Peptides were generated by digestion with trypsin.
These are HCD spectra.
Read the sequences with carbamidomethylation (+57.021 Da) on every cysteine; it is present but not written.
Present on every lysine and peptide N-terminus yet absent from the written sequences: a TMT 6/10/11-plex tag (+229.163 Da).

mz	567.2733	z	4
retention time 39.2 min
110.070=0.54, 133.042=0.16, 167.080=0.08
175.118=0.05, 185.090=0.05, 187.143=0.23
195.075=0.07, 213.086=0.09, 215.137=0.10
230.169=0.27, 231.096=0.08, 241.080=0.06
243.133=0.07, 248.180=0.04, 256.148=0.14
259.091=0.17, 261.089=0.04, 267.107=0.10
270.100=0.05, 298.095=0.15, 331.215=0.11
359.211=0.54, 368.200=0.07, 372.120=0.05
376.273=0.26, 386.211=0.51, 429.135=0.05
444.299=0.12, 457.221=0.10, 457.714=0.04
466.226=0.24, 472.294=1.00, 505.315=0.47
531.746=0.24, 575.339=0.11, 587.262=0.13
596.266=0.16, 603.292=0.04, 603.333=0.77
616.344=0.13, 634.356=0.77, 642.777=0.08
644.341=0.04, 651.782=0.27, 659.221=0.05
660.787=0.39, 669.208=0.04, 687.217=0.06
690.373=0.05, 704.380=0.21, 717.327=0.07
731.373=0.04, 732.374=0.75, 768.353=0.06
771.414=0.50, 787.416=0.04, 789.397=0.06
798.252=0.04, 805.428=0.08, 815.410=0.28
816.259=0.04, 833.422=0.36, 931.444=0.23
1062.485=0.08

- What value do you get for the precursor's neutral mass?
  2265.064 Da = 4 × (m/z − 1.00728).

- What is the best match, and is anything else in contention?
    ELMETIEEMCHEEK	almost certain

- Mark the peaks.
  376.273 → y1
505.315 → y2
634.356 → y3
771.414 → y4
386.211 → y4^2
931.444 → y5
466.226 → y5^2
1062.485 → y6
531.746 → y6^2
596.266 → y7^2
660.787 → y8^2
717.327 → y9^2
359.211 → b1
472.294 → b2
603.333 → b3
732.374 → b4
833.422 → b5
616.344 → y3-H2O
457.221 → y5-H2O^2
457.714 → y5-NH3^2
587.262 → y7-H2O^2
651.782 → y8-H2O^2
815.410 → b5-H2O
331.215 → a1
444.299 → a2
575.339 → a3
704.380 → a4
805.428 → a5
187.143 → int. TI-CO
213.086 → int. ET-H2O
215.137 → int. TI
231.096 → int. ET
241.080 → int. EE-H2O
243.133 → int. IE
259.091 → int. EE
261.089 → int. ME
267.107 → int. HE
270.100 → int. CH-CO
298.095 → int. CH
429.135 → int. MCH
110.070 → immonium H
133.042 → immonium C(cam)
230.169 → cleaved tag

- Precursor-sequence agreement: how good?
  Calculation gives m/z 567.2756, hence an error of -4.1 ppm.

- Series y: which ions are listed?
  y1, y2, y3, y4, y5, y6, y7, y8 and y9.

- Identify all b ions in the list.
  b1, b2, b3, b4 and b5.

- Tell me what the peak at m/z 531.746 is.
  m/z 531.746, ion y6^2, the last 6 residues (MCHEEK), charge 2+.